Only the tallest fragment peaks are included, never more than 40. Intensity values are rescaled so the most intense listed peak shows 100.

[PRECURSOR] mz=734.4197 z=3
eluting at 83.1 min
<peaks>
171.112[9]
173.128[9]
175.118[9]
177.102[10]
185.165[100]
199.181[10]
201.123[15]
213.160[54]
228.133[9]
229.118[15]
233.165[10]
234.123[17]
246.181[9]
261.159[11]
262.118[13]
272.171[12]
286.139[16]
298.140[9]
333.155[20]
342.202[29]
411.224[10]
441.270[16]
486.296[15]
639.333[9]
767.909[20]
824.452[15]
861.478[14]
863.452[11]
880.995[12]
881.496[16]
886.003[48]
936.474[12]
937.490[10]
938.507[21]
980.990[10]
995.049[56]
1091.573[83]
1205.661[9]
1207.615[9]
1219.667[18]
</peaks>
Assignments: 246.18 [y_2 +VK], 937.49 [y_8], 1091.57 [y_10 +PG], 1219.67 [y_11 +K], 767.91 [y_14(2+) +DSI], 824.45 [y_15(2+) +I], 881.00 [y_16(2+) +L], 938.51 [y_17(2+) +D], 995.05 [y_18(2+) +L], 213.16 [b_2 +VI], 441.27 [b_4 +LD], 185.17 [a_2], 173.13 [internal-SI-CO], 201.12 [internal-SI], 229.12 [internal-LD], 342.20 [internal-ILD], 881.50 [y_16(2+)+i]
Proposed peptide: VILDLIDSIKPGSVNYDLVK, probability 0.90
Modifications: none
Precursor error: +0.8 ppm
Matched intensity: 62%
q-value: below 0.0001
Protein: Plastin-2 (A0A7M7H9A6)
Protein positions: 543-562
Protein's organism: Nasonia vitripennis
Measured neutral mass: 2200.237 Da

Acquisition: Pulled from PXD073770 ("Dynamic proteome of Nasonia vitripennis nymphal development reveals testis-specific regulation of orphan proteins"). Sample source (organism): Nasonia vitripennis. Cleaved with trypsin. Mass spectrometer used: Q Exactive HF.